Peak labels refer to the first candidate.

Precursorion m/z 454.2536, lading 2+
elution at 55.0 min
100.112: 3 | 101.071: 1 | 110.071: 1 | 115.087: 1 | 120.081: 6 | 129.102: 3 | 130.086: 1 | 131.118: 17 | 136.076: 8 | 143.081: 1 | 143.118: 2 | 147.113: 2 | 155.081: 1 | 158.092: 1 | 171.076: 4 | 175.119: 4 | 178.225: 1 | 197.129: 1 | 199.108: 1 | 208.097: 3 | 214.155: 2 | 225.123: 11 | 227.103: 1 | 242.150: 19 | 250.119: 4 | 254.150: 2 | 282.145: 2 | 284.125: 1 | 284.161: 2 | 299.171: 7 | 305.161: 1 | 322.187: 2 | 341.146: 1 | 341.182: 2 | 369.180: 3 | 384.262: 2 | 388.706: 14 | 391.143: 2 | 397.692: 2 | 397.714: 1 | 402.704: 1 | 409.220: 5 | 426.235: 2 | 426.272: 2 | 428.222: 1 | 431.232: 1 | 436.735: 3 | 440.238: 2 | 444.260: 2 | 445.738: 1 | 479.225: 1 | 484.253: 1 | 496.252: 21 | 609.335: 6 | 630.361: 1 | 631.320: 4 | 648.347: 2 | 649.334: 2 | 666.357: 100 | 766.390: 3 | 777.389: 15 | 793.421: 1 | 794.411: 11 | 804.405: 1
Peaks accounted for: 101.071: immonium Q; 120.081: immonium F; 158.092: y1-NH3; 175.119: y1; 214.155: a2; 225.123: b2-NH3; 242.150: b2; 282.145: b3-NH3; 299.171: b3; 305.161: y2-NH3; 322.187: y2; 388.706: y7-H2O 2+; 397.714: y7 2+; 409.220: y3; 445.738: precursor-NH3 2+; 479.225: y4-NH3; 496.252: y4; 609.335: y5; 648.347: y6-H2O; 649.334: y6-NH3; 666.357: y6; 777.389: y7-NH3; 794.411: y7
Suggested sequence: LQGISSFR
Certainty: 99%
Modifications: none
Calculated mass: 906.4923 Da
Precursor mass error: +0.4 ppm
Explained intensity: 71%
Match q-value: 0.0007
Protein match: Collagen alpha-2(VI) chain (COL6A2, P12110)
Residues: 122-129
Taxon: Homo sapiens
Observed mass: 906.493 Da
Order not shown by the fragments: none

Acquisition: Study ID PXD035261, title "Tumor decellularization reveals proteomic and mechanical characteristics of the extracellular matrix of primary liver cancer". The origin of the sample is Homo sapiens. Enzyme used for proteolysis: trypsin. Run on Orbitrap Fusion Lumos, fragmented with HCD.